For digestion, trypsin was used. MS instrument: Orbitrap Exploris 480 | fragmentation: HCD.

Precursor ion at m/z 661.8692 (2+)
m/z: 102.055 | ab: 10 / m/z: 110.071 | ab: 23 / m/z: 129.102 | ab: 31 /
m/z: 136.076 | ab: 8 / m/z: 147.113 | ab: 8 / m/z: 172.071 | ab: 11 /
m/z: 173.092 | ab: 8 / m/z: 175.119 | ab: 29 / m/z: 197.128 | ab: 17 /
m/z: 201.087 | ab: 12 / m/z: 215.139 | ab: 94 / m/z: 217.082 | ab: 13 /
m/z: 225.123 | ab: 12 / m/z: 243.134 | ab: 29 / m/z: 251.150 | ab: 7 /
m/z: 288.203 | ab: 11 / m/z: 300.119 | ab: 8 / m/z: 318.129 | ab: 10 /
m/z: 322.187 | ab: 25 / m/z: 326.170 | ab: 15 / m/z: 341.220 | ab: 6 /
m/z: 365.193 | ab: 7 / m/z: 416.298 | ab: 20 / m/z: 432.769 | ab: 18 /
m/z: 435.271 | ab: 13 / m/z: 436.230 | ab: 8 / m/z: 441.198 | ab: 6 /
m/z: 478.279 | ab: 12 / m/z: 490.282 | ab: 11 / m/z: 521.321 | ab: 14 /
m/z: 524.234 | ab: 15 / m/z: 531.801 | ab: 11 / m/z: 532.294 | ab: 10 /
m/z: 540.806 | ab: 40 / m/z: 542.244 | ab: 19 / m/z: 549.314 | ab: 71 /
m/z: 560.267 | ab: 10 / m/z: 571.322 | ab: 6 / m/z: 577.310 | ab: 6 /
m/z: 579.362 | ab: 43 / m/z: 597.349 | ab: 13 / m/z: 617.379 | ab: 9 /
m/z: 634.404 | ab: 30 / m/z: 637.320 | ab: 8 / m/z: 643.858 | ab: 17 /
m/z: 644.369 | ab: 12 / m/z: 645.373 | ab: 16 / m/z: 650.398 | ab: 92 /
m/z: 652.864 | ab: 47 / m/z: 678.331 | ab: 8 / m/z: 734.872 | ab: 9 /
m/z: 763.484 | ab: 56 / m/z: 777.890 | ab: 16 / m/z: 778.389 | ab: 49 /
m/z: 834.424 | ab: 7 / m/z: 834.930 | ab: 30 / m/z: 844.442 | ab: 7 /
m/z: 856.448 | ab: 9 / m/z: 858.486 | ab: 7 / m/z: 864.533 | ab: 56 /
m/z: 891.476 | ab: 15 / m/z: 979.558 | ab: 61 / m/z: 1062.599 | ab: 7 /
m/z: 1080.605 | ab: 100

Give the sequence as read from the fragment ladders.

The precursor appears at m/z 661.8692 with charge 2+; its neutral mass is 1321.724 Da.

From a start of water plus a proton (19.018), the y ions read from the C-terminal end:
y1 175.119: +156.101 = R
y2 288.203: +113.084 = L/I
y3 416.298: +128.095 = K
y4 579.362: +163.064 = Y
y5 650.398: +71.036 = A
y6 763.484: +113.086 = L/I
y7 864.533: +101.049 = T
y8 979.558: +115.025 = D
y9 1080.605: +101.047 = T
Taking the last y ion from MH+ leaves 242.13 = maybe E + L/I, or K + N; order not shown

These steps get as far as [242.13 Da]TDTLAYKLR, leaving the gaps open. L is written for L/I.

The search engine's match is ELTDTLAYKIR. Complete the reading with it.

242.13: EL, 242.127 by calculation
Calculated mass 1321.724 Da; observed 1321.724 Da.

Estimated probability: 99%
Fragment ions:
a_1 102.055
immonium Y 136.076
y_1 175.119
a_2 215.139
TD internal 217.082
b_2-H2O 225.123
b_2 243.134
y_2 288.203
TDT-H2O internal 300.119
TDT internal 318.129
b_3-H2O 326.170
y_3 416.298
y_7++ 432.769
b_4-H2O 441.198
y_8++ 490.282
y_9-H2O++ 531.801
y_9-NH3++ 532.294
y_9++ 540.806
b_5-H2O 542.244
y_4 579.362
y_10++ 597.349
y_5 650.398
precursor-H2O++ 652.864
y_6 763.484
y_7 864.533
y_8 979.558
y_9-H2O 1062.599
y_9 1080.605